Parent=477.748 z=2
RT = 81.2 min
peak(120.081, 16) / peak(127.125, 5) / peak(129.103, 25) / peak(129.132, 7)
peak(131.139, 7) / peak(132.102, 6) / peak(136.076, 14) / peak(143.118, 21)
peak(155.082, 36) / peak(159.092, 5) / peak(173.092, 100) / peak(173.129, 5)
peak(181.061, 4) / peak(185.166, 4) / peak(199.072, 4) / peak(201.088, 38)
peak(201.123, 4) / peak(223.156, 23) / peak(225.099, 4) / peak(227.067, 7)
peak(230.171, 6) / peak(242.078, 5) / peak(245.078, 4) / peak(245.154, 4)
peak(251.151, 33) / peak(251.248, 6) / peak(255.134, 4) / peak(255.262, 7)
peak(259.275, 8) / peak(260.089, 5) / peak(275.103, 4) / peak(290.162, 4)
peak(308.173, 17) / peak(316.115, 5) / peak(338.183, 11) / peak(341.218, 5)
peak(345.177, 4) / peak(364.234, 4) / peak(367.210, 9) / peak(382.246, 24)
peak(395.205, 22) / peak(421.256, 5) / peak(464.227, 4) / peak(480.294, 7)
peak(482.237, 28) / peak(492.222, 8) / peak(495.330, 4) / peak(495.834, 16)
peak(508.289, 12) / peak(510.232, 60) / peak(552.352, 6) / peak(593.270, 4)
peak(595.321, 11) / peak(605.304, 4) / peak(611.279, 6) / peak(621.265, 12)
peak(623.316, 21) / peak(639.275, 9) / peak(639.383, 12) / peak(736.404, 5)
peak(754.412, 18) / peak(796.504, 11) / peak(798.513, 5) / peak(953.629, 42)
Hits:
1. AEDSGLHII (almost certain, 99%)
Modifications: none; Elemental formula: C41H67N11O15; Monoisotopic mass: 953.4818 Da; Explained intensity: 33%; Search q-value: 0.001; Source protein: E3 ubiquitin-protein ligase RNF213 (RNF213, Q63HN8); Position in protein: 2513-2521; Residues whose order the peaks leave open: A1-E2, H7-I8
Assignments: 132.102 -> y1; 382.246 -> y3; 495.330 -> y4; 552.352 -> y5; 639.383 -> y6; 754.412 -> y7; 201.088 -> b2; 316.115 -> b3; 364.234 -> y3-H2O; 736.404 -> y7-H2O; 173.092 -> a2; 242.078 -> internal-DSG-H2O; 260.089 -> internal-DSG; 308.173 -> internal-GLH; 395.205 -> internal-SGLH; 421.256 -> internal-GLHI

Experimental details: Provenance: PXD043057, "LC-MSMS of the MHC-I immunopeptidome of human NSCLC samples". Sample from Homo sapiens. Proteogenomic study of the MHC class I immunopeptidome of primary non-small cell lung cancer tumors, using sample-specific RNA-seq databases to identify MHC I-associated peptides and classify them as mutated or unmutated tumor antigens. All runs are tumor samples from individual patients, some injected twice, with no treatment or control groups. Conditions of this sample: material: lung tumor tissue; clinical group: non-small cell lung carcinoma; extract: MHC class I immunoprecipitation (W6/32), eluted peptides. No protease step here; the peptides were measured undigested. Note that the instrument was orbitrap.